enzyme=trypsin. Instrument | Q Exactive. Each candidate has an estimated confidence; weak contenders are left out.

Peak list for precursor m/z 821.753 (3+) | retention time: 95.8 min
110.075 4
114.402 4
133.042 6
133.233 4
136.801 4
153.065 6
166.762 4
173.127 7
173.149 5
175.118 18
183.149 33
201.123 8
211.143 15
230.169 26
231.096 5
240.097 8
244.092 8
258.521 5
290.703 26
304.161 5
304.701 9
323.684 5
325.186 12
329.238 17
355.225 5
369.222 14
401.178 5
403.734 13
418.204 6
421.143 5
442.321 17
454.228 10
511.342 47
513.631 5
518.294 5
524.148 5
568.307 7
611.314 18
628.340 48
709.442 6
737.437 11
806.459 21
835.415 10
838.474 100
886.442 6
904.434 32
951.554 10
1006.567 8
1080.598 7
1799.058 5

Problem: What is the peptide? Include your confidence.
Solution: [+229.1629]-VLS[+79.9663]PESLSC[+57.0215]TEIPIPLNER
Confidence: very strong, 99%

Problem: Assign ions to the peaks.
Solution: 133.042 -> immonium C(cam), 173.127 -> internal-SL-CO, 175.118 -> y1, 183.149 -> internal-IP-CO, 201.123 -> internal-SL, 211.143 -> internal-IP, 230.169 -> cleaved tag, 231.096 -> internal-TE, 244.092 -> internal-NE, 304.161 -> y2, 325.186 -> internal-PLN, 329.238 -> b1, 401.178 -> y3-NH3, 418.204 -> y3, 442.321 -> b2, 454.228 -> internal-PLNE, 511.342 -> b3-H3PO4, 611.314 -> y5-NH3, 628.340 -> y5, 737.437 -> b5-H3PO4, 835.415 -> b5, 838.474 -> y7, 904.434 -> b6-H2O, 951.554 -> y8, 1080.598 -> y9

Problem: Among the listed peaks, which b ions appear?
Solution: b1, b2 and b5.

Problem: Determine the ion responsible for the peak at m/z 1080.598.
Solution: The ion observed at m/z 1080.598 is y9. It represents the last 9 residues (EIPIPLNER), charge 1+.

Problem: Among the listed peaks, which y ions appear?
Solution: y1, y2, y3, y5, y7, y8 and y9.

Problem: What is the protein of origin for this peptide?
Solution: Junctional cadherin 5-associated protein (JCAD, Q9P266), residues 235 to 253.